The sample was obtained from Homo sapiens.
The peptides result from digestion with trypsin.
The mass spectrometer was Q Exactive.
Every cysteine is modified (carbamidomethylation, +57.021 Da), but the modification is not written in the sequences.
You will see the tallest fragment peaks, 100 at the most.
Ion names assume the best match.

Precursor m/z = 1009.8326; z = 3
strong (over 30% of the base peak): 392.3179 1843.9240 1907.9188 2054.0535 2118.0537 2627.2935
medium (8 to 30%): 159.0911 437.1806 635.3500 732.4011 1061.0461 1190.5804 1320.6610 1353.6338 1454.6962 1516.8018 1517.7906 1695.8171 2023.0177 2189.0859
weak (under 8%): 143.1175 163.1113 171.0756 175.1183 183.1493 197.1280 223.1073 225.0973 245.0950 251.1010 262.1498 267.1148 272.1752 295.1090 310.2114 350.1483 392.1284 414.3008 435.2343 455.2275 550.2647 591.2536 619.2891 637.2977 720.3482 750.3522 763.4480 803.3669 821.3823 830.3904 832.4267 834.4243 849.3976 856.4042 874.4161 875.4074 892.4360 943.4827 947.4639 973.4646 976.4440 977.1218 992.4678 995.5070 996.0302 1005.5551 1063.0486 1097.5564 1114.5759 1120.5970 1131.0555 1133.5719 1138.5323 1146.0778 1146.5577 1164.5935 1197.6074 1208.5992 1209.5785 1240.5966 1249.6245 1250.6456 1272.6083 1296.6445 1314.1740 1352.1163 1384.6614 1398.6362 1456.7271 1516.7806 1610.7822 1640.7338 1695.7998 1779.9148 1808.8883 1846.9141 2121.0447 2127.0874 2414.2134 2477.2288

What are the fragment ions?
y1 +R 175.1183
y2 +S 262.1498
y5 +PYI 635.3500
y6 +K 763.4480
y8 +EI 1005.5551
y9 +D 1120.5970
y10 +E 1249.6245
y11 +A 1320.6610
y13 +PV 1516.8018
y14++ +M(+15.99) 832.4267
y18 2118.0537
y19 +A 2189.0859
b2 +SY 251.1010
b3 +W 437.1806
b4 +L 550.2647
b5 +S 637.2977
y16-CH4SO 1843.9240
y18-CH4SO 2054.0535
y22-CH4SO 2414.2134
b5-H2O 619.2891
b7-H2O 821.3823
a2 223.1073
int(PM(+15.99)M(+15.99)) 392.1284
int(PLPM(+15.99)) 455.2275
imm(W) 159.0911

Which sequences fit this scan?
SYWLSTTAPLPM(+15.99)M(+15.99)PVAEDEIKPYISR - confident

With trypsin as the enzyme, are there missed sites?
No, none.

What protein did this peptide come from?
Collagen alpha-2(IV) chain (COL4A2, P08572), residues 1564 to 1589.

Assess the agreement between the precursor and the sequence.
-0.3 ppm, based on a calculated m/z of 1009.8329.

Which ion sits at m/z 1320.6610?
m/z 1320.6610 is identified as y11, representing the last 11 residues (AEDEIKPYISR), charge 1+.